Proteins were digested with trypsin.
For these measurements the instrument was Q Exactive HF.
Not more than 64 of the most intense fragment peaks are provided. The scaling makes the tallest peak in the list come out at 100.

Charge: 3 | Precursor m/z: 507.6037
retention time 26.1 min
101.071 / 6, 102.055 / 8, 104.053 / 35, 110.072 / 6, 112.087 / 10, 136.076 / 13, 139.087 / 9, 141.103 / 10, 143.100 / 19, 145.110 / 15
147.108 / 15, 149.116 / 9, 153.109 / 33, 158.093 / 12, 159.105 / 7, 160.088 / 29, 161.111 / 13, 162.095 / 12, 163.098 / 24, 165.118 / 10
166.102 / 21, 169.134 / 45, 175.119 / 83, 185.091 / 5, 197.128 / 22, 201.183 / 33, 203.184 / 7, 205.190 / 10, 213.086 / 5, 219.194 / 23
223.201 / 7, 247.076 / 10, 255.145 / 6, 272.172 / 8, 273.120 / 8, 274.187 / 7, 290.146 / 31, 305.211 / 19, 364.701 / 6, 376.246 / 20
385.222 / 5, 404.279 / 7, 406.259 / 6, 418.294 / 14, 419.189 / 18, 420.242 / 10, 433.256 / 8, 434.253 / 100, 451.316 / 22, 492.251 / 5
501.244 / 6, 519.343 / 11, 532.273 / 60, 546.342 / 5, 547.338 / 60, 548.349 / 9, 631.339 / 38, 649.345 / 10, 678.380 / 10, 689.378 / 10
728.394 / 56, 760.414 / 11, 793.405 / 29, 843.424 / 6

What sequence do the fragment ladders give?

Precursor m/z 507.6037 at 3+ works out to 1519.789 Da neutral mass.

y series, C-terminal end first, starting from the mass of water plus a proton (19.018):
y1 175.119: +156.101 = R
y2 290.146: +115.027 = D
y3 419.189: +129.043 = E
y4 532.273: +113.084 = L/I
y5 631.339: +99.066 = V
y6 728.394: +97.055 = P
y7 843.424: +115.030 = D
Delta mass, final y ion to intact peptide (MH+): 677.37 = an unresolved gap

The b-ion series, read from the N-terminus, with a start of 1.007 (one proton):
b1 434.253: +433.246 = E with the terminal +304.21
b2 547.338: +113.085 = L/I
b3 678.380: +131.042 = M
b4 793.405: +115.025 = D

Peptide matched to the spectrum: [iTRAQ8plex]-ELMDPVIEDR, computed mass 1519.786 Da. The ladders do not distinguish L from I.

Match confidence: 0.99
Fragment assignments: 175.12 y1, 290.15 y2, 419.19 y3, 532.27 y4, 631.34 y5, 728.39 y6, 364.70 y6++, 843.42 y7, 434.25 b1, 547.34 b2, 678.38 b3, 793.41 b4, 158.09 y1-NH3, 273.12 y2-NH3, 406.26 a1, 519.34 a2, 169.13 internal-PV-CO, 185.09 internal-DP-CO, 197.13 internal-PV, 213.09 internal-DP, 247.08 internal-MD, 102.06 E immonium, 104.05 M immonium, 112.09 R-NH3 immonium, 305.21 cleaved tag